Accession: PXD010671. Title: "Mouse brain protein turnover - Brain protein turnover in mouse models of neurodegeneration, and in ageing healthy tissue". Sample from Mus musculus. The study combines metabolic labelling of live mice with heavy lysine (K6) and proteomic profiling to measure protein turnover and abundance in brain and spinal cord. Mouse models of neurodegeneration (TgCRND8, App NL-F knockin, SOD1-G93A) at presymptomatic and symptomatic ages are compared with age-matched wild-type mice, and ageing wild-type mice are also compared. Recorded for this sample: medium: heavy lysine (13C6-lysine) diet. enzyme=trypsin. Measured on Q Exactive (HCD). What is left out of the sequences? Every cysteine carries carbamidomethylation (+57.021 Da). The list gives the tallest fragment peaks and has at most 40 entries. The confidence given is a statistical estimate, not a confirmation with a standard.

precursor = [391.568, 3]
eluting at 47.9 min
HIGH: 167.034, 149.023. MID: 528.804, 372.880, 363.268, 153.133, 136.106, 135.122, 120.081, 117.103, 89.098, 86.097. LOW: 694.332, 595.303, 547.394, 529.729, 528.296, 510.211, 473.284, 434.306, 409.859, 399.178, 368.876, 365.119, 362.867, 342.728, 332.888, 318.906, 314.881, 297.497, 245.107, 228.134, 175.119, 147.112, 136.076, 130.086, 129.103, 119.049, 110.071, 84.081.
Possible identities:
1) VQFNHIAPLK(+6) | 99%
Modified residues: a heavy SILAC label on K10
Intensity explained: 27%
Backbone bonds with an ion: 6 of 9
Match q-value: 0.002
Protein: Contactin-associated protein-like 2 (Cntnap2, Q9CPW0)
Protein positions: 1183-1192
Neutral mass: 1171.682 Da
Order not fixed by the main ion series: V1-Q2, F3-N4, P8-L9
Fragment ions: Imm-L/I at 86.097, Imm-H at 110.071, Imm-F at 120.081, y_1-H2O at 135.122, y_1-NH3 at 136.106, y_1 at 153.133, b_2 at 228.134, y_6++ at 342.728, y_3 at 363.268, internal-FNH at 399.178, y_4 at 434.306, y_8++ at 473.284, y_9-NH3++ at 528.804, y_5 at 547.394